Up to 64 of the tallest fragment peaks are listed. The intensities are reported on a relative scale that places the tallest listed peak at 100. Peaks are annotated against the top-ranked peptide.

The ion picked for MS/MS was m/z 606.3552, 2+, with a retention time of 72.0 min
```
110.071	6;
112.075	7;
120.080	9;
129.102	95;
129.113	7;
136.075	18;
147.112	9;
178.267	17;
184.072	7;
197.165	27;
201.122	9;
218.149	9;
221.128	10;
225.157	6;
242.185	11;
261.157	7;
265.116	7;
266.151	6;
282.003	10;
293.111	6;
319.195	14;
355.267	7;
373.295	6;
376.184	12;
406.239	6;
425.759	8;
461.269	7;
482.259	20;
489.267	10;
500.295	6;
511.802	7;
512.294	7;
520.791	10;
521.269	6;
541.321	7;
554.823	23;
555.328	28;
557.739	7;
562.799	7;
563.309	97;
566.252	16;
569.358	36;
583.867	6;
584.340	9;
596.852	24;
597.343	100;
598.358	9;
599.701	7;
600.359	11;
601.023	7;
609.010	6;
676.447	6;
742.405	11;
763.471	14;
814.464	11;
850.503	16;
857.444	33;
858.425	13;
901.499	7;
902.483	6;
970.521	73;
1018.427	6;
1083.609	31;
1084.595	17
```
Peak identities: 147.11 is y1; 218.15 is y2; 319.20 is y3; 482.26 is y4; 742.41 is y6; 857.44 is y7; 970.52 is y8; 1083.61 is y9; 242.19 is b2; 355.27 is b3; 129.10 is y1-H2O; 201.12 is y2-NH3; 225.16 is b2-NH3; 489.27 is b8-NH3 2+; 597.34 is precursor-H2O 2+; 376.18 is internal IDF; 120.08 is imm. F; 136.08 is imm. Y
Ranked matches:
  KIIDFIYTAK (0.99)
Chemical formula: C59H94N12O15; Calculated mass: 1210.6962 Da; Precursor mass error: -0.3 ppm; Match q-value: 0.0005; Precursor neutral mass: 1210.696 Da

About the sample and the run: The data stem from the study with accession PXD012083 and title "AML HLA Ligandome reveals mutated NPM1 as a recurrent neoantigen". Sampled organism(s): Homo sapiens. Sample conditions: clinical group: acute myeloid leukemia; extract: HLA-bound peptides (immunoprecipitation). The spectra come from peptides that were not subjected to protease digestion. Note that fragmentation was by HCD.